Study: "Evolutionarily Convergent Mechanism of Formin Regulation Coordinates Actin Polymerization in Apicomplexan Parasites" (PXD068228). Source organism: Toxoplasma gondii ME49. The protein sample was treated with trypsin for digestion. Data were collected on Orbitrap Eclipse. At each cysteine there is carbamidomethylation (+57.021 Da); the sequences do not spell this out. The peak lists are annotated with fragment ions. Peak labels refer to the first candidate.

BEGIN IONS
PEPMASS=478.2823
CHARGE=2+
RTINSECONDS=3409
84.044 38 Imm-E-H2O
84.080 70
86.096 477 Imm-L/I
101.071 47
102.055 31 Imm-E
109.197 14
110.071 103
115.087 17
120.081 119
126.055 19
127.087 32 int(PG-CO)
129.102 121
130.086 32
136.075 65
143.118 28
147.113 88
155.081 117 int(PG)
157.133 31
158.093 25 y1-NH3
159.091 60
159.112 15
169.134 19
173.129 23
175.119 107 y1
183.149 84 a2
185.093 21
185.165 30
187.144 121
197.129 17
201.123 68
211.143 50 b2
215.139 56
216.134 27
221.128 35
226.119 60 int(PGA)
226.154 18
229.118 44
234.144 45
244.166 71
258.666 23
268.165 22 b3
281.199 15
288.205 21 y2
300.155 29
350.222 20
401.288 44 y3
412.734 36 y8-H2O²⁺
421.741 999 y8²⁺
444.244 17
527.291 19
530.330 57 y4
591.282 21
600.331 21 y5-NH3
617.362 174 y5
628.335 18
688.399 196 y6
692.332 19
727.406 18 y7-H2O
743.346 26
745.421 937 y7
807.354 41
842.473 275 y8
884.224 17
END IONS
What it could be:
  LPGASELLR - almost certain, 99%
PTMs: none; Formula: C42H74N12O13; Calculated monoisotopic mass: 954.5498 Da; Intensity explained: 69%; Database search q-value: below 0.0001; Taxon: Toxoplasma gondii; Residues whose order the peaks leave open: none
Probably co-isolated: TLVEALDTM(ox)EAPK, charge 3, m/z 478.58; its peaks: 147.11 = y1; 215.14 = b2; 244.17 = y2; 444.24 = y4; 591.28 = y5; 692.33 = y6; 807.35 = y7